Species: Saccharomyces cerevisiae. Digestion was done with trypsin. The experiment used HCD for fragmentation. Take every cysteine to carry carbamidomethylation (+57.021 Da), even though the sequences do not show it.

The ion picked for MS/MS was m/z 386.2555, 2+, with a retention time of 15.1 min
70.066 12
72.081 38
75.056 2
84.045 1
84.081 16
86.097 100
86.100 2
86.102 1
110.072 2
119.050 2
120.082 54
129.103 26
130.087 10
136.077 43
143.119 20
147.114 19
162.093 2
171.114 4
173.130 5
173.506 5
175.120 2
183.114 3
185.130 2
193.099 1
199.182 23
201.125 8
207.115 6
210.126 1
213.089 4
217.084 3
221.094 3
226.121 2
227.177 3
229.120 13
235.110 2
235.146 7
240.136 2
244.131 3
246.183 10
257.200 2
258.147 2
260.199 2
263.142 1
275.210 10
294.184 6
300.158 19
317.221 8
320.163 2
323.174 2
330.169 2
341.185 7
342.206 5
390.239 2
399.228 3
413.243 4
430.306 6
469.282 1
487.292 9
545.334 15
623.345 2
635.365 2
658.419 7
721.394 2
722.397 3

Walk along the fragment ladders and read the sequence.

The precursor at m/z 386.2555, charge 2+, has a neutral mass of 770.496 Da.

y series read C-terminus first; origin at water plus a proton (19.018):
y1 147.114: +128.096 = K
y2 246.183: +99.069 = V
y3 317.221: +71.038 = A
y4 430.306: +113.085 = L/I
y5 545.334: +115.028 = D
y6 658.419: +113.085 = L/I
From the final y ion to the whole peptide (MH+): 113.08 = L/I

Series: b; read from: N-terminus; start: a proton (1.007):
b2 227.177: +226.170 = tentatively L/I + L/I
b3 342.206: +115.029 = D

Answer: the peptide is LIDLAVK, with calculated mass 770.490 Da. The masses do not tell L from I, so that choice is not read from the ladders.

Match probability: 0.99
Labelled peaks: 147.114 = y1; 246.183 = y2; 317.221 = y3; 430.306 = y4; 545.334 = y5; 658.419 = y6; 227.177 = b2; 342.206 = b3; 129.103 = y1-18; 130.087 = y1-17; 199.182 = a2; 143.119 = AV-28 internal; 171.114 = AV internal; 185.130 = LA internal; 201.125 = ID-28 internal; 229.120 = ID internal; 300.158 = DLA internal; 399.228 = DLAV internal; 413.243 = IDLA internal; 72.081 = V immonium; 84.081 = K-17 immonium; 86.097 = L/I immonium